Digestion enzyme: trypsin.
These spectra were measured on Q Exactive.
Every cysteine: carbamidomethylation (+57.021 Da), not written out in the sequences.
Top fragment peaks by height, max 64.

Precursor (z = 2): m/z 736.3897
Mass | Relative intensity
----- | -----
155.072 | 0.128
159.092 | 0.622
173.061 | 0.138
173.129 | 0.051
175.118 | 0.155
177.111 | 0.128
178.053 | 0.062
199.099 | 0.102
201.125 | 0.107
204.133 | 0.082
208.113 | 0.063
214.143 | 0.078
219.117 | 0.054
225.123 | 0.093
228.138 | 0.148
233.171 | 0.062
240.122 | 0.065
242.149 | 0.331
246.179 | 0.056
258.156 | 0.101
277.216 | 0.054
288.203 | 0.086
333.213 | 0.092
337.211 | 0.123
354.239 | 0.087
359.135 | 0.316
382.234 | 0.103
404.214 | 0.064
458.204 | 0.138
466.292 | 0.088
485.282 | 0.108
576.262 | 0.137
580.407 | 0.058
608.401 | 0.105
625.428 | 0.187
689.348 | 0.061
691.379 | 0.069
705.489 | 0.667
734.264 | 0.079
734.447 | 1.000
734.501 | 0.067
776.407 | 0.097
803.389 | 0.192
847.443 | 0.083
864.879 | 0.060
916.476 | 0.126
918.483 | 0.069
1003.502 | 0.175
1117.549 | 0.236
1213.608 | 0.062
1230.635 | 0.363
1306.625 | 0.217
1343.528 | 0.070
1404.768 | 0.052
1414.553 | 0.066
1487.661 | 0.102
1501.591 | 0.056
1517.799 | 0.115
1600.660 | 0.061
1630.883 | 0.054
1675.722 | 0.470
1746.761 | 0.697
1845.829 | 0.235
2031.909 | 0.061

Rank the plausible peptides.
  LQLNSINLGDEGAK: secure, 99%

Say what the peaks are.
201.13 [y2-17] | 225.12 [b2-17] | 242.15 [b2] | 404.21 [y4] | 576.26 [y6] | 689.35 [y7] | 803.39 [y8] | 916.48 [y9] | 1003.50 [y10] | 1117.55 [y11] | 1213.61 [y12-17] | 1230.64 [y12]

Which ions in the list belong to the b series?
b2.